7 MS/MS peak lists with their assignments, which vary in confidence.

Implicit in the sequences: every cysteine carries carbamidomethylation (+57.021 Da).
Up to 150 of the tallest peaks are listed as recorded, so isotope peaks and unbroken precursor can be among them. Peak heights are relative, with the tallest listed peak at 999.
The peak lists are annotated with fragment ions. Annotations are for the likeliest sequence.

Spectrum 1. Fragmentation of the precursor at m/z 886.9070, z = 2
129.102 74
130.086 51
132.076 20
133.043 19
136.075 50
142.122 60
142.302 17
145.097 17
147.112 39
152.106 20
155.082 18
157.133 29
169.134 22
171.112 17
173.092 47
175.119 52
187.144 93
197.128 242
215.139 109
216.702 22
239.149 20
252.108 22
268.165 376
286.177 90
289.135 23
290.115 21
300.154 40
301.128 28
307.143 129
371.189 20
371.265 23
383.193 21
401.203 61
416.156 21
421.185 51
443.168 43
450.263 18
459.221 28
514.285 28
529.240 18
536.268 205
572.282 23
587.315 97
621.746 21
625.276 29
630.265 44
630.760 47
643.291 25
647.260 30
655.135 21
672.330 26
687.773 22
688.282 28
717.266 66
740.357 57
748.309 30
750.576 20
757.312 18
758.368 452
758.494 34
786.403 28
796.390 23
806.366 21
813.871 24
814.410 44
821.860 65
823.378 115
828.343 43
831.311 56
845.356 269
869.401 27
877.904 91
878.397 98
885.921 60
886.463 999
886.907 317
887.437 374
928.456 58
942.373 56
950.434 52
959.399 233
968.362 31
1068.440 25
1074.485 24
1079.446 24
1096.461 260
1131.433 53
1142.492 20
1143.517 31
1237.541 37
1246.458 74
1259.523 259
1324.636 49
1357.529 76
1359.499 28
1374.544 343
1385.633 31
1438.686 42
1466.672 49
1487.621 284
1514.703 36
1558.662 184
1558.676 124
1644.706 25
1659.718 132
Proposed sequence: unknown
Neutral mass: 1771.799 Da

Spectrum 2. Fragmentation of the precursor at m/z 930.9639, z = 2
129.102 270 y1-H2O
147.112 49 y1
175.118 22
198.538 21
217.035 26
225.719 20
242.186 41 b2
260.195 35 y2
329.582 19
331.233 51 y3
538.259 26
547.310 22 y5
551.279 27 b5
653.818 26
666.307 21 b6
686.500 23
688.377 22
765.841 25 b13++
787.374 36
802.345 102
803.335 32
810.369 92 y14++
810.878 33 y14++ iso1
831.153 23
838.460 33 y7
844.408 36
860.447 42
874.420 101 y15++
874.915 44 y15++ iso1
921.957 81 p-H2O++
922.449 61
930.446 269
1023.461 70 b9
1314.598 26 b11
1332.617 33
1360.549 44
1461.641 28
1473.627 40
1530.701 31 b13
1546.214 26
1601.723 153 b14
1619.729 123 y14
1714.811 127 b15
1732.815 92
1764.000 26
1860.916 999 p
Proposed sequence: LKGTEDELDKYSEALK with a sodium ion in place of a proton (+21.982 Da) (unlocalised) (high, 90%)
Neutral mass: 1859.913 Da

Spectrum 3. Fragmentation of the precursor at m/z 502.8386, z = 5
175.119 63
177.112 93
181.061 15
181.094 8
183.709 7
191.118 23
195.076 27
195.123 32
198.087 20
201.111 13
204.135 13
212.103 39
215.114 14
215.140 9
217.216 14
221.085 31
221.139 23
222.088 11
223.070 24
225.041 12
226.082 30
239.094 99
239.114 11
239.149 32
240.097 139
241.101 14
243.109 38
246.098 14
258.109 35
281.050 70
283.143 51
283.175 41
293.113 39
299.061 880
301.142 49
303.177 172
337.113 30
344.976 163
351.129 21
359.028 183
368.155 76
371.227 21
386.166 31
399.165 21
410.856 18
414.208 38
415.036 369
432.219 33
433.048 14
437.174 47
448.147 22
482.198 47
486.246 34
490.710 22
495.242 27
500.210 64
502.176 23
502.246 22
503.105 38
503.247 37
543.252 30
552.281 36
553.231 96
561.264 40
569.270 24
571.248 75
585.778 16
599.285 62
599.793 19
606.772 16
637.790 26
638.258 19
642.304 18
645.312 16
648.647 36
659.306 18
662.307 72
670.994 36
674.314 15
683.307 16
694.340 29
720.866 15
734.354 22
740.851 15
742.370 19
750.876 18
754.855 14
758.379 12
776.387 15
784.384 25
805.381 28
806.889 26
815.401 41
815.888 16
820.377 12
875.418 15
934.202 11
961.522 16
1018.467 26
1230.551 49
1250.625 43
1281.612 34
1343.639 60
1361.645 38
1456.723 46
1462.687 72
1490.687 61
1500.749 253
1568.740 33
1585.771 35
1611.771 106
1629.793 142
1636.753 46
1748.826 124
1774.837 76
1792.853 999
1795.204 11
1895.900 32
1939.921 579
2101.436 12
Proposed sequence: no confident match
Neutral mass: 2509.157 Da

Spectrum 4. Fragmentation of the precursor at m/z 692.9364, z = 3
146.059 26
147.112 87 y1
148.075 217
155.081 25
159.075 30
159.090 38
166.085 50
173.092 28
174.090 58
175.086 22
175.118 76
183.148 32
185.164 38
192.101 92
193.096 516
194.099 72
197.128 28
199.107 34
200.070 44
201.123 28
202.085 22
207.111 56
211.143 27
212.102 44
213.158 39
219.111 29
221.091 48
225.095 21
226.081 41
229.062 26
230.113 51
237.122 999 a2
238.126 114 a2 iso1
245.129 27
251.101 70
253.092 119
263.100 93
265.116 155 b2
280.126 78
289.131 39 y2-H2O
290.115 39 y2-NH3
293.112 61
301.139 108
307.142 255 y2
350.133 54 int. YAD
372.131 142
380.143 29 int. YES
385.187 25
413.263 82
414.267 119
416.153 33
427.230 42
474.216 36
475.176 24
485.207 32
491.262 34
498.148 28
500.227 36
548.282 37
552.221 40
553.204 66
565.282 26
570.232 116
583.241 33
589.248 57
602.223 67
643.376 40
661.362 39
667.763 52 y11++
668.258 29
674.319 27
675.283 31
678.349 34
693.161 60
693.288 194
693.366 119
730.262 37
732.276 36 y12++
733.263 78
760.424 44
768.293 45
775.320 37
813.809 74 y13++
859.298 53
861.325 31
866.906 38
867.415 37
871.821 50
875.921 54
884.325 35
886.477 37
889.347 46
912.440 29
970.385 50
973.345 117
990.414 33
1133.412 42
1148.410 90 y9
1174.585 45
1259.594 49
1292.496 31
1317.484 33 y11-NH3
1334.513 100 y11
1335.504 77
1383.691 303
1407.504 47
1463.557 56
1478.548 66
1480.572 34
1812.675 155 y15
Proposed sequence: TYADYESVNECMEGVCK plus a sodium ion in place of a proton (+21.982 Da), site not determined (high, 90%)
From protein: Enhancer of rudimentary homolog (Erh, A0A8I6GLN9)
Taxon: Rattus norvegicus
Neutral mass: 2075.787 Da

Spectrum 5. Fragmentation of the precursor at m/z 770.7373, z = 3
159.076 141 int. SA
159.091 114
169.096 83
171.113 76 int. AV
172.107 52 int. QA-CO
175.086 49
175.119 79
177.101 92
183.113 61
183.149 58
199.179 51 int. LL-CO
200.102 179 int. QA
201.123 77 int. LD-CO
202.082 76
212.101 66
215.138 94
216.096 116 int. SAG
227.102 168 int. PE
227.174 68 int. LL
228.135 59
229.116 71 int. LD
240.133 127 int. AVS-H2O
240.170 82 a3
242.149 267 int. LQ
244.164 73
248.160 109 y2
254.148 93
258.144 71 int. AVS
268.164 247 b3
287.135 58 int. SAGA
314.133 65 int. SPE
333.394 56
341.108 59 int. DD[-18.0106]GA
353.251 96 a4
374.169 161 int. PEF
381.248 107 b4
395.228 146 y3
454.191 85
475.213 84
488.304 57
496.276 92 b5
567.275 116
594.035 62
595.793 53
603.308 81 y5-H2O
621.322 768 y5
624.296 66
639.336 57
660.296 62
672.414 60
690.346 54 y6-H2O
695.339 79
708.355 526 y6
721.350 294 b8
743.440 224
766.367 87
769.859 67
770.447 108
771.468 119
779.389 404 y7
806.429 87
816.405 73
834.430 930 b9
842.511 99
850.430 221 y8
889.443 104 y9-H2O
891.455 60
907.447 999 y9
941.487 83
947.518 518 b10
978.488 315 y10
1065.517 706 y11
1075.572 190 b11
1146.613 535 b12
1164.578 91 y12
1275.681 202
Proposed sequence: GPLLDD[-18.0106]GALLQAVSAGAASPEFTK (moderate, 75%); else GPLLD[-18.0106]DGALLQAVSAGAASPEFTK (very low, 10%)
Same sequence; the site is what is uncertain.
From protein: Protein FAM98A (Fam98a, Q5FWT1)
Taxon: Rattus norvegicus
Neutral mass: 2309.190 Da

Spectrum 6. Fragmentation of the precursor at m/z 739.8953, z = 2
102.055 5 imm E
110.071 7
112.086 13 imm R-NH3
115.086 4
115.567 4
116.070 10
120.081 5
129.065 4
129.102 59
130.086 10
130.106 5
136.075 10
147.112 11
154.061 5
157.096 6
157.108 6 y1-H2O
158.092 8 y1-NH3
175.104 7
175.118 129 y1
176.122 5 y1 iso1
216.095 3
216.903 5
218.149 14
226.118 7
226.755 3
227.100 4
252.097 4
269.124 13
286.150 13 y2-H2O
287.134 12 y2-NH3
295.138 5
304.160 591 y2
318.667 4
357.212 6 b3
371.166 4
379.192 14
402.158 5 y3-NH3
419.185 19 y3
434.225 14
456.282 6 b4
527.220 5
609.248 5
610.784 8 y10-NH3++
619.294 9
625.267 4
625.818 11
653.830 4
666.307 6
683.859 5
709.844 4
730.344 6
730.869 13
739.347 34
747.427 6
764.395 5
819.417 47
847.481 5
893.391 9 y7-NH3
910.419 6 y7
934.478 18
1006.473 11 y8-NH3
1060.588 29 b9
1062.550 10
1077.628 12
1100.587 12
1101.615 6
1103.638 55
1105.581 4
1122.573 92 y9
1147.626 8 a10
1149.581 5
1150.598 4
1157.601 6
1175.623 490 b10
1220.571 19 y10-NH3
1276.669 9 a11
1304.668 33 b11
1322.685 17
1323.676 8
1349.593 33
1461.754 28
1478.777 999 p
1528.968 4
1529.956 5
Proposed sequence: LKDVLLQVEDER plus a sodium ion in place of a proton (+21.982 Da), site not determined (low, 40%)
Neutral mass: 1477.776 Da

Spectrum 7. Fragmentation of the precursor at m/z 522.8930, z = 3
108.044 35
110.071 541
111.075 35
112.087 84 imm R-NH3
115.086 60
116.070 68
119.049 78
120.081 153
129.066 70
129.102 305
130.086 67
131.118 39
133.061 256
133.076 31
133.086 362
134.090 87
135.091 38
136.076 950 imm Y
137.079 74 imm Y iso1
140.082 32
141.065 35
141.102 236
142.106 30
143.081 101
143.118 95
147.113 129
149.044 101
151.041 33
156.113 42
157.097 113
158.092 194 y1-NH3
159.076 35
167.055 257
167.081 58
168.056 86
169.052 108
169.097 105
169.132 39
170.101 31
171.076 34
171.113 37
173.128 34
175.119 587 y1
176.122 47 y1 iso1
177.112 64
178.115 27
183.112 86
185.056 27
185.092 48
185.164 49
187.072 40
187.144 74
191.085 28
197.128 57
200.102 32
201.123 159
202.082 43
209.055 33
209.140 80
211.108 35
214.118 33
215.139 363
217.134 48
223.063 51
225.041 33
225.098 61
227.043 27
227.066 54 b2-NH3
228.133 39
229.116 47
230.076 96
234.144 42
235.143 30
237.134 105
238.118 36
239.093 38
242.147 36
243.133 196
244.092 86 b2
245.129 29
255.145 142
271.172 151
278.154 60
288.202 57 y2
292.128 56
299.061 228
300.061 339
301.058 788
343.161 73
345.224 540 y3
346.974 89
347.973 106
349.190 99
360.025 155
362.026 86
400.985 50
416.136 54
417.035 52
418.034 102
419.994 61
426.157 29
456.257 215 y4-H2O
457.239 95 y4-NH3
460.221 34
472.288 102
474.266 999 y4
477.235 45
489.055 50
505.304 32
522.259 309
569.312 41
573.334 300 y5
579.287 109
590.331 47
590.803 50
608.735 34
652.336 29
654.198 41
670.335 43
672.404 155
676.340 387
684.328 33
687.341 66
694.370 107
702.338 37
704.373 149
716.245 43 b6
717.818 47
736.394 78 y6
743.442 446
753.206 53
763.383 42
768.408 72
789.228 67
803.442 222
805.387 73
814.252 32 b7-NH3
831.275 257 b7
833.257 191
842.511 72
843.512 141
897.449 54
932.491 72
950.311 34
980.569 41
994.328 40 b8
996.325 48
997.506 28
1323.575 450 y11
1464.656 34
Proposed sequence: DQGTYEDYVEGLR with a sodium ion in place of a proton (+21.982 Da) (unlocalised) (high, 90%)
Neutral mass: 1565.657 Da

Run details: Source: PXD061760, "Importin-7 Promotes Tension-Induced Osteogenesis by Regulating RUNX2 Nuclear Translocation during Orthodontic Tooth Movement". Source organism: Rattus norvegicus. The study asks how the nuclear transport receptor importin-7 (IPO7) promotes tension-induced osteogenesis during orthodontic tooth movement. Rat bone marrow mesenchymal stem cells (BMSCs) under cyclic tensile strain were lysed, IPO7 was immunoprecipitated with an IgG control, and the co-precipitated proteins were identified by LC-MS/MS. The peptides come from proteins digested with trypsin. Measurements were performed with Q Exactive as the instrument. Processing: isotope clusters collapsed and converted to charge 1; other peaks left as measured.